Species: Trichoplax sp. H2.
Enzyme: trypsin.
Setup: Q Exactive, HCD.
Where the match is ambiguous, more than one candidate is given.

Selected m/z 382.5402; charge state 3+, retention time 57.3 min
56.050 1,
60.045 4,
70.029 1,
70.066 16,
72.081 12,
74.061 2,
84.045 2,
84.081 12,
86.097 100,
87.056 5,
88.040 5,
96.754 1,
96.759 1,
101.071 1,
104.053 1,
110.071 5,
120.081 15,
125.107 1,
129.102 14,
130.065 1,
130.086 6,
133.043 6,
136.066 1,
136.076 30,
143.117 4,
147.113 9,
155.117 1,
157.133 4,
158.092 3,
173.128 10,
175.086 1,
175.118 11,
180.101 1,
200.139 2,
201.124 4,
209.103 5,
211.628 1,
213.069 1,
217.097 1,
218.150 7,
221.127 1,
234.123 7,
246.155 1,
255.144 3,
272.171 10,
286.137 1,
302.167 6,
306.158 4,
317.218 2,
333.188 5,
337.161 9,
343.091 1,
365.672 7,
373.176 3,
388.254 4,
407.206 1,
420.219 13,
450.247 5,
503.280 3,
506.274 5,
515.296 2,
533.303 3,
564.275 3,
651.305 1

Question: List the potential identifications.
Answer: AHQLYLSSAR
ID confidence: firm, 99%
Competing matches: none

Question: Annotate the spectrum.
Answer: imm. S (60.05) | imm. Q-NH3 (84.05) | imm. L/I (86.10) | imm. Q (101.07) | imm. H (110.07) | imm. Y (136.08) | y1-NH3 (158.09) | int LS-CO (173.13) | y1 (175.12) | int LS (201.12) | b2 (209.10) | y2 (246.16) | y3 (333.19) | b3 (337.16) | y4 (420.22) | b4 (450.25) | y5-H2O (515.30) | y5 (533.30)

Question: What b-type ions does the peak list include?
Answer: b2, b3 and b4.